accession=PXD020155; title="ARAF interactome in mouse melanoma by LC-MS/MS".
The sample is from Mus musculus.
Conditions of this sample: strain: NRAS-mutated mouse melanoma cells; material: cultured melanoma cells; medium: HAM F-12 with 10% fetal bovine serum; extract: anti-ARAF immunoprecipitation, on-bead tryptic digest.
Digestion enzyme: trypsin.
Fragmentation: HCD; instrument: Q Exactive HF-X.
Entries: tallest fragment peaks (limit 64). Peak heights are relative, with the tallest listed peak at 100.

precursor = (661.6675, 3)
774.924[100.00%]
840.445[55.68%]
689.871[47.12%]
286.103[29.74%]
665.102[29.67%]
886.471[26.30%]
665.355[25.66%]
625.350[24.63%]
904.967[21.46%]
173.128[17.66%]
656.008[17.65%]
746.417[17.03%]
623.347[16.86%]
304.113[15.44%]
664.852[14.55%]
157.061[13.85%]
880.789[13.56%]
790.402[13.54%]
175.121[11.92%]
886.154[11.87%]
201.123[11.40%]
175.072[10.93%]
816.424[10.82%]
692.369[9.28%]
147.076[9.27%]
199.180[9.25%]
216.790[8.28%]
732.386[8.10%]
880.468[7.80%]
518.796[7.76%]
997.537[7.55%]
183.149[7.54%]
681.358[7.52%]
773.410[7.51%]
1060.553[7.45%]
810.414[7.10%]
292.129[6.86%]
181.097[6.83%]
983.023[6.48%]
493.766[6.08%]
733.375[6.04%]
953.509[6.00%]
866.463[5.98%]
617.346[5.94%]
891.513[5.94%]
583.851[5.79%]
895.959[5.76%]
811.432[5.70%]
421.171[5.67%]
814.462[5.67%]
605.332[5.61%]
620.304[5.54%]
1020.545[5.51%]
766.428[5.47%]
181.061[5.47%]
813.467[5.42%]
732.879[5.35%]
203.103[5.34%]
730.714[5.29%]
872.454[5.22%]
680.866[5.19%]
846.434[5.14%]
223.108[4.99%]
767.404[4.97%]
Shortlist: {"SSEMGIENVILGMPHRGR": 0.99}
PTMs: none
Calculated monoisotopic mass: 1981.9826 Da
Intensity explained: 48%
Backbone bonds with an ion: 9 of 17
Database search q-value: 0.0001
Protein: 2-oxoglutarate dehydrogenase-like, mitochondrial (Ogdhl, E9Q7L0)
Residues: 303-320
Measured neutral mass: 1981.981 Da
Stretches of unproven order: N8-V9, G12-G17
Assignments:
774.924[100.00%] y14^2
840.445[55.68%] y15^2
689.871[47.12%] y12^2
286.103[29.74%] b3-H2O
665.102[29.67%] none
886.471[26.30%] none
665.355[25.66%] none
625.350[24.63%] y11^2
904.967[21.46%] y16^2
173.128[17.66%] none
656.008[17.65%] none
746.417[17.03%] y13^2
623.347[16.86%] none
304.113[15.44%] b3
664.852[14.55%] none
157.061[13.85%] b2-H2O
880.789[13.56%] none
790.402[13.54%] none
175.121[11.92%] y1
886.154[11.87%] none
201.123[11.40%] none
175.072[10.93%] b2
816.424[10.82%] none
692.369[9.28%] none
147.076[9.27%] a2
199.180[9.25%] none
216.790[8.28%] none
732.386[8.10%] none
880.468[7.80%] none
518.796[7.76%] y9^2
997.537[7.55%] none
183.149[7.54%] none
681.358[7.52%] y12-NH3^2
773.410[7.51%] none
1060.553[7.45%] none
810.414[7.10%] y7
292.129[6.86%] none
181.097[6.83%] none
983.023[6.48%] none
493.766[6.08%] none
733.375[6.04%] none
953.509[6.00%] none
866.463[5.98%] none
617.346[5.94%] none
891.513[5.94%] none
583.851[5.79%] none
895.959[5.76%] y16-H2O^2
811.432[5.70%] none
421.171[5.67%] none
814.462[5.67%] none
605.332[5.61%] y5-NH3
620.304[5.54%] none
1020.545[5.51%] none
766.428[5.47%] none
181.061[5.47%] none
813.467[5.42%] none
732.879[5.35%] none
203.103[5.34%] none
730.714[5.29%] none
872.454[5.22%] none
680.866[5.19%] y12-H2O^2
846.434[5.14%] none
223.108[4.99%] none
767.404[4.97%] none